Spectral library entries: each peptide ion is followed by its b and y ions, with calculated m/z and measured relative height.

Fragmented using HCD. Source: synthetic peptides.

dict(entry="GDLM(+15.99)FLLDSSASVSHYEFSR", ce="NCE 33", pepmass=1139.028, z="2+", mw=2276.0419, Mz=np.array([175.119, 286.140, 409.219, 433.175, 538.262, 580.244, 693.328, 701.325, 806.412, 838.384, 922.944, 925.416, 1024.485, 1111.517, 1182.554, 1269.586, 1356.618, 1471.645, 1584.729, 1697.813]), int=np.array([19, 47, 31, 31, 16, 54, 47, 45, 14, 16, 18, 100, 34, 54, 51, 43, 91, 98, 63, 13]), ann=["y1+", "b3+", "y3+", "b4+", "y4+", "b5+", "b6+", "y5+", "b7+", "y6+", "y16++", "y7+", "y8+", "y9+", "y10+", "y11+", "y12+", "y13+", "y14+", "y15+"])

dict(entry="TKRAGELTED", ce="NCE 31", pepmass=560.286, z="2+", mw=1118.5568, Mz=np.array([134.045, 230.150, 263.087, 364.135, 378.722, 386.251, 429.246, 477.219, 493.767, 509.762, 643.352, 756.436, 857.484, 890.421, 986.527]), int=np.array([13, 4, 22, 20, 22, 9, 58, 4, 100, 4, 32, 55, 47, 18, 10]), ann=["y1+", "b2+", "y2+", "y3+", "b7++", "b3+", "b8++", "y4+", "b9++", "y9++", "b6+", "b7+", "b8+", "y8+", "b9+"])

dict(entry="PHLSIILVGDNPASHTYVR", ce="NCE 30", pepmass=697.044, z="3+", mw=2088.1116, Mz=np.array([175.119, 235.119, 338.182, 348.203, 381.698, 435.235, 437.251, 465.743, 522.765, 538.298, 548.319, 608.789, 658.323, 661.403, 675.357, 714.865, 762.389, 771.407, 774.487, 827.949, 833.426, 871.465, 873.556, 928.007, 930.479, 1044.522, 1216.571, 1315.639, 1428.723]), int=np.array([17, 100, 3, 14, 2, 10, 8, 29, 20, 13, 12, 17, 17, 17, 19, 13, 30, 18, 17, 7, 14, 26, 9, 27, 36, 12, 34, 13, 6]), ann=["y1+", "b2+", "y5++", "b3+", "y6++", "b4+", "y3+", "y8++", "y9++", "y4+", "b5+", "y11++", "y12++", "b6+", "y5+", "y13++", "y6+", "y14++", "b7+", "y15++", "y7+", "y16++", "b8+", "y17++", "y8+", "y9+", "y11+", "y12+", "y13+"])

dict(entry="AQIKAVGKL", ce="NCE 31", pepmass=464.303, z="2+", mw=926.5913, Mz=np.array([132.102, 200.103, 260.197, 313.187, 317.218, 416.287, 428.784, 441.282, 487.324, 512.319, 611.388, 615.419, 668.409, 728.503, 796.504]), int=np.array([14, 100, 9, 11, 12, 11, 8, 4, 23, 15, 20, 39, 11, 47, 6]), ann=["y1+", "b2+", "y2+", "b3+", "y3+", "y4+", "y8++", "b4+", "y5+", "b5+", "b6+", "y6+", "b7+", "y7+", "b8+"])

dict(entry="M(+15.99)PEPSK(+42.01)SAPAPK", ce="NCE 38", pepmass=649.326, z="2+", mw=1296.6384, Mz=np.array([147.113, 244.166, 245.095, 315.203, 374.138, 412.255, 462.761, 483.293, 570.325, 575.809, 740.430, 827.462, 924.515, 1053.557]), int=np.array([8, 100, 39, 6, 35, 46, 27, 8, 13, 7, 10, 10, 91, 10]), ann=["y1+", "y2+", "b2+", "y3+", "b3+", "y4+", "y9++", "y5+", "y6+", "y11++", "y7+", "y8+", "y9+", "y10+"])

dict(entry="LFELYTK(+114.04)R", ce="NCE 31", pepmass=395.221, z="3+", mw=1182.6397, Mz=np.array([175.119, 261.160, 341.188, 390.202, 417.257, 503.286, 518.305, 681.368, 794.452, 923.495]), int=np.array([31, 31, 5, 31, 31, 3, 82, 100, 52, 11]), ann=["y1+", "b2+", "y4++", "b3+", "y2+", "b4+", "y3+", "y4+", "y5+", "y6+"])

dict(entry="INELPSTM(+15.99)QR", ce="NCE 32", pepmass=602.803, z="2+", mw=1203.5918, Mz=np.array([175.119, 228.134, 357.177, 368.176, 424.718, 470.261, 551.261, 638.293, 735.345, 848.429, 977.472, 1091.515]), int=np.array([2, 37, 70, 12, 2, 3, 2, 5, 100, 10, 9, 3]), ann=["y1+", "b2+", "b3+", "y6++", "y7++", "b4+", "y4+", "y5+", "y6+", "y7+", "y8+", "y9+"])

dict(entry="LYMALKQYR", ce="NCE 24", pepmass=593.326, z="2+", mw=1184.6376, Mz=np.array([175.119, 277.155, 338.182, 389.732, 408.195, 455.252, 466.241, 479.232, 536.784, 592.316, 594.336, 707.420, 778.457, 909.497]), int=np.array([7, 56, 5, 7, 24, 100, 23, 16, 56, 15, 64, 46, 48, 90]), ann=["y1+", "b2+", "y2+", "y6++", "b3+", "y7++", "y3+", "b4+", "y8++", "b5+", "y4+", "y5+", "y6+", "y7+"])

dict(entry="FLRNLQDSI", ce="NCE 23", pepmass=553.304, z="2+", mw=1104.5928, Mz=np.array([132.102, 219.134, 261.160, 334.161, 386.727, 417.261, 444.240, 462.219, 487.756, 531.304, 644.388, 689.346, 772.446, 845.448, 887.473, 974.505]), int=np.array([34, 57, 10, 25, 16, 12, 53, 12, 85, 6, 35, 3, 100, 26, 82, 57]), ann=["y1+", "y2+", "b2+", "y3+", "b6++", "b3+", "b7++", "y4+", "b8++", "b4+", "b5+", "y6+", "b6+", "y7+", "b7+", "b8+"])